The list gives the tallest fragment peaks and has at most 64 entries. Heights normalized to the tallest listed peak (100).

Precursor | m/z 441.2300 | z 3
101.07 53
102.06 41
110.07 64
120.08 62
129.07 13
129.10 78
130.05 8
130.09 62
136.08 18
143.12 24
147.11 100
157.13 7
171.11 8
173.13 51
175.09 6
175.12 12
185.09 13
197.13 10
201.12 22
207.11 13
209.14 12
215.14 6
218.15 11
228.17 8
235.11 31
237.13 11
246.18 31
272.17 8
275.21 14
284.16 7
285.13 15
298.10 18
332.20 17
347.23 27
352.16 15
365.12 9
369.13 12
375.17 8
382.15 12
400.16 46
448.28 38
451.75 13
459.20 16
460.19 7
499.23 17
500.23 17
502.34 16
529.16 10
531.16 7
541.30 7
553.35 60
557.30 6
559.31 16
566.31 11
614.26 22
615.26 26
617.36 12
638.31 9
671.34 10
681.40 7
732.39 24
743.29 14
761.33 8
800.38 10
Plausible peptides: {"QGSFGLDDGAVKK": "99%"}
Modified residues: none | Precursor mass error: +0.6 ppm | Explained intensity: 34% | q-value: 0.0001 | Protein's organism: Toxoplasma gondii
Fragment ions: y1 = 147.11 | y2 = 275.21 | y5 = 502.34 | y6 = 617.36 | y7 = 732.39 | y9^2 = 451.75 | y1-H2O = 129.10 | y1-NH3 = 130.09 | b5-H2O = 459.20 | b5-NH3 = 460.19 | a1 = 101.07 | imm F = 120.08

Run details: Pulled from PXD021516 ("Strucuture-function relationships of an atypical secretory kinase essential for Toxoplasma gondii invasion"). organism=Toxoplasma gondii GT1. RON4 immunoprecipitate run into SDS-PAGE gel, in-gel trypsin digestion, nanoLC (Easy nLC 1000, C18) on Q Exactive Plus Orbitrap. Protein digestion was performed with trypsin. Instrument used: Q Exactive Plus.